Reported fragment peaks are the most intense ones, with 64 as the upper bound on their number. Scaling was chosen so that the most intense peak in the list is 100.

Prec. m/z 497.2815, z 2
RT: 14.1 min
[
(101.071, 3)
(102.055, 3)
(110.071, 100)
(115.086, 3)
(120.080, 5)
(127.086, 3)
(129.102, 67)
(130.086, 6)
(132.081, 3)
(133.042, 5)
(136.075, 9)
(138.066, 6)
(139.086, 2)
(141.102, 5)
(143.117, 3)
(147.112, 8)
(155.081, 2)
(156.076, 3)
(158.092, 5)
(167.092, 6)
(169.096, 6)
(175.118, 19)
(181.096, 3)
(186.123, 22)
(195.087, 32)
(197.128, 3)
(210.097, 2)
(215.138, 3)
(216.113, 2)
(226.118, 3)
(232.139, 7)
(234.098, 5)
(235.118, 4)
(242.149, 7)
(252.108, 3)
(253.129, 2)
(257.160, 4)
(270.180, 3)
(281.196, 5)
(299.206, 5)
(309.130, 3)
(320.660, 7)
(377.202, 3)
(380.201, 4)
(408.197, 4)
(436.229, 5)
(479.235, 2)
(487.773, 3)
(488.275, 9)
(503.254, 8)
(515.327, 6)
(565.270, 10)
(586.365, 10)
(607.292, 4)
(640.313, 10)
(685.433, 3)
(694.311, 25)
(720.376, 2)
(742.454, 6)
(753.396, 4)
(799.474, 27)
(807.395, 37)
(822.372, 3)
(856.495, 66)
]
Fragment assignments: 175.118 y1, 515.327 y5, 586.365 y6, 685.433 y7, 742.454 y8, 799.474 y9, 856.495 y10, 195.087 b2, 252.108 b3, 309.130 b4, 408.197 b5, 479.235 b6, 607.292 b8, 720.376 b9, 158.092 y1-NH3, 257.160 y2-NH3, 234.098 b3-H2O, 167.092 a2, 380.201 a5, 488.275 parent-H2O++, 242.149 internal GAI, 110.071 H immonium
Match: HGGGVAGAIVR (confidence 0.99)
Mass error: -3.1 ppm | Intensity explained: 50% | Cleavages seen: 9 of 10 | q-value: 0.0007 | Protein match: Uncharacterized protein LOC116306030 (LOC116306030, A0A6P8IXT6) | Location: 82-92 | Measured neutral mass: 992.548 Da

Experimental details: Origin (species): Actinia fragacea. Experimental condition: extract: SDT buffer protein extract, trypsin digest. The enzyme used for digestion was trypsin. Spectra from Q Exactive HF, fragmentation method HCD.